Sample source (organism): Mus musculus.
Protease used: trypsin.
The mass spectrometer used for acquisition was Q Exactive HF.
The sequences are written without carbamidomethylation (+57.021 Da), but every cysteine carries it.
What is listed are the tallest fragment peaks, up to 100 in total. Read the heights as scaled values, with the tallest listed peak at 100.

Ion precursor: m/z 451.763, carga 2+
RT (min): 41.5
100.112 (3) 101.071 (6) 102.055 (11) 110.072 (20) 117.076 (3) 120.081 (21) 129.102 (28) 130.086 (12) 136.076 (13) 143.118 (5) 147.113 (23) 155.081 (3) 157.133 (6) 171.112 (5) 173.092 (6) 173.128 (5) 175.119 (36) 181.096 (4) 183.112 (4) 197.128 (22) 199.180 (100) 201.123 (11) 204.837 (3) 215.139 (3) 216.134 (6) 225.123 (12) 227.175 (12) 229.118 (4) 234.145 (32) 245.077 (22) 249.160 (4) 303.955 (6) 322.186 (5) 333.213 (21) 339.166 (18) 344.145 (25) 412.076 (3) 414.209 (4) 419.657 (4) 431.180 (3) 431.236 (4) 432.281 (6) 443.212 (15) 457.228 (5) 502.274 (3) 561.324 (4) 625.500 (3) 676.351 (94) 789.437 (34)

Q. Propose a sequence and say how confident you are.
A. IIDEVVSK (0.99)

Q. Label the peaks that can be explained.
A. 147.113: y1, 234.145: y2, 333.213: y3, 432.281: y4, 561.324: y5, 676.351: y6, 789.437: y7, 227.175: b2, 129.102: y1-H2O, 130.086: y1-NH3, 216.134: y2-H2O, 199.180: a2, 201.123: int(ID-CO), 229.118: int(ID), 245.077: int(DE), 344.145: int(DEV), 443.212: int(DEVV), 457.228: int(IDEV), 102.055: Imm-E

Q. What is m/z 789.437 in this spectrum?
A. Assignment for m/z 789.437: y7, i.e. the last 7 residues (IDEVVSK), charge 1+.

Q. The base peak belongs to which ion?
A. That peak, m/z 199.180, is a2: the first 2 residues (II), charge 1+, minus CO.

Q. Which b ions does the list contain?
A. b2.